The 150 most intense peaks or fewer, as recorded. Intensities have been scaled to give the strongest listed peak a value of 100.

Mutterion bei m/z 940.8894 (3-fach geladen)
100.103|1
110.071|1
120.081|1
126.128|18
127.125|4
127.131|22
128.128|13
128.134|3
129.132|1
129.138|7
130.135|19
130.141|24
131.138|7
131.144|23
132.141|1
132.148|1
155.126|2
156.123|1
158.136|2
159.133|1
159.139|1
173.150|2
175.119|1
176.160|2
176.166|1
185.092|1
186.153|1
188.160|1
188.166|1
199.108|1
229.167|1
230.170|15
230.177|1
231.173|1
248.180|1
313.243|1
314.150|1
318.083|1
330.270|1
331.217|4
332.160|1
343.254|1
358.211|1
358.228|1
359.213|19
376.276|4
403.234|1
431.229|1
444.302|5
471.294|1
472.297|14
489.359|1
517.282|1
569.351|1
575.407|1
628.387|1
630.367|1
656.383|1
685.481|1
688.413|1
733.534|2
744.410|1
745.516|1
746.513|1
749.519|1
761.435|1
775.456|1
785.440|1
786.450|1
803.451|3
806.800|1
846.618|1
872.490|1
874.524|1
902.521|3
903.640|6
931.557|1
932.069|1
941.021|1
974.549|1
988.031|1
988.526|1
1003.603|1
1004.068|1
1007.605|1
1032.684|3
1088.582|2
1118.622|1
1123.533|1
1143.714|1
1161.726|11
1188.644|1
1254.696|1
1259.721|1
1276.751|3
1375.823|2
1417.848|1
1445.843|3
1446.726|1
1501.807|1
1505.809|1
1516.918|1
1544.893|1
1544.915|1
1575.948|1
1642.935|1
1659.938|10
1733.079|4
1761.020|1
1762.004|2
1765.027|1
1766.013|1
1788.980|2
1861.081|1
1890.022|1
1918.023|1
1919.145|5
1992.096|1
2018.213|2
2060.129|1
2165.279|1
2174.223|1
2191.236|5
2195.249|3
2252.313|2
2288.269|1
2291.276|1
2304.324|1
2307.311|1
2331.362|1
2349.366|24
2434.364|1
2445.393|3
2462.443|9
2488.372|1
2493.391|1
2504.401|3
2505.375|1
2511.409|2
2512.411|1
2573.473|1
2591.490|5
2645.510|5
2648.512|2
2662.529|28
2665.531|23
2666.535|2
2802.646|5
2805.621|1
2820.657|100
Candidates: {"(tmt)-ELPSFVGEK(tmt)VDEEGLK(tmt)K(tmt)": "99%"}
Modified residues: a TMT 6/10/11-plex tag on the N-terminus, a TMT 6/10/11-plex tag on K9, a TMT 6/10/11-plex tag on K16 and a TMT 6/10/11-plex tag on K17
Chemical formula: C117[13C]16H218N24[15N]4O37
Precursor error: +0.3 ppm
Matched intensity: 77%
Backbone bonds with an ion: 16 of 16
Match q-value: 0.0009
Taxon: Homo sapiens
Interpreted peaks: 376.276 is y1, 733.534 is y2, 846.618 is y3, 903.640 is y4, 1032.684 is y5, 1161.726 is y6, 1276.751 is y7, 1375.823 is y8, 688.413 is y8++, 1733.079 is y9, 931.557 is y10++, 1919.145 is y11, 2018.213 is y12, 2165.279 is y13, 2252.313 is y14, 2349.366 is y15, 2462.443 is y16, 359.213 is b1, 472.297 is b2, 569.351 is b3, 656.383 is b4, 803.451 is b5, 902.521 is b6, 1088.582 is b8, 1445.843 is b9, 1544.915 is b10, 1659.938 is b11, 1788.980 is b12, 1918.023 is b13, 988.031 is b14++, 2445.393 is b16, 1143.714 is y6-H2O, 1259.721 is y7-NH3, 630.367 is y7-NH3++, 2331.362 is y15-H2O, 785.440 is b5-H2O, 331.217 is a1, 444.302 is a2, 628.387 is a4, 775.456 is a5, 874.524 is a6, 1417.848 is a9, 1516.918 is a10, 1890.022 is a13, 2820.657 is p, 185.092 is internal-PS, 314.150 is internal-PSF-H2O, 332.160 is internal-PSF, 431.229 is internal-PSFV, 120.081 is F immonium, 230.170 is intact tag, 126.128 is reporter ion, 127.125 is reporter ion, 127.131 is reporter ion, 128.128 is reporter ion, 128.134 is reporter ion, 129.132 is reporter ion, 129.138 is reporter ion, 130.135 is reporter ion, 130.141 is reporter ion, 131.138 is reporter ion, 131.144 is reporter ion, 132.141 is reporter ion M+1, 132.148 is reporter ion M+1, 231.173 is intact tag M+1, 988.526 is b14++ M+1

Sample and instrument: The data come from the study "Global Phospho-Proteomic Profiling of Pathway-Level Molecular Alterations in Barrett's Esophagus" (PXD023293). Organism of origin: Homo sapiens. Sample conditions: material: esophageal biopsy; multiplexed: Barrett's esophagus, paired adjacent normal and non-Barrett's control biopsies. The proteins were cleaved with trypsin. MS/MS acquired on Q Exactive HF-X. Processing: isotope clusters collapsed and converted to charge 1; other peaks left as measured.